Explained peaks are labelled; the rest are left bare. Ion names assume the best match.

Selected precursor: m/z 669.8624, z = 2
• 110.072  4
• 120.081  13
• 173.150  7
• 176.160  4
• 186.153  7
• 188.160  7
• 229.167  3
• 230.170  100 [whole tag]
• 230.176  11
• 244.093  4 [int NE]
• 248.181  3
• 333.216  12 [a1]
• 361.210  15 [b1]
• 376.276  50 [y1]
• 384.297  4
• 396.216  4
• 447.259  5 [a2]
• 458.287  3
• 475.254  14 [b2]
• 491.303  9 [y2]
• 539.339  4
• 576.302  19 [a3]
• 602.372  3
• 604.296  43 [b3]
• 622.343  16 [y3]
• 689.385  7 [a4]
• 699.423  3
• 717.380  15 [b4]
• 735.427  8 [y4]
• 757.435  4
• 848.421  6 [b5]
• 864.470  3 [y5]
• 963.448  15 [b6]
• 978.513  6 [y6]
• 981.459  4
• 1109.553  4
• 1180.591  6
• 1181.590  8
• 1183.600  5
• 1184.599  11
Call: [+229.1629]-MNEIMDK[+229.1629] (confidence 0.99)
Modifications: a TMT 6/10/11-plex tag on the N-terminus and a TMT 6/10/11-plex tag on K7 | Monoisotopic mass: 1337.7089 Da | Backbone bonds with an ion: 6 of 6 | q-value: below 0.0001 | Protein match: BRCA2 and CDKN1A-interacting protein (BCCIP, Q9P287) | Residues: 301-307 | Taxon: Homo sapiens | Order not shown by the fragments: none

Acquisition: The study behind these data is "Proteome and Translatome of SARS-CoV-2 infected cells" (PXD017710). Sampled organism(s): Homo sapiens. The sample: run type: fraction series; material: cells; fraction: 4. Digestion protease: trypsin. Peptides were fragmented with HCD and the spectra were recorded on Q Exactive HF.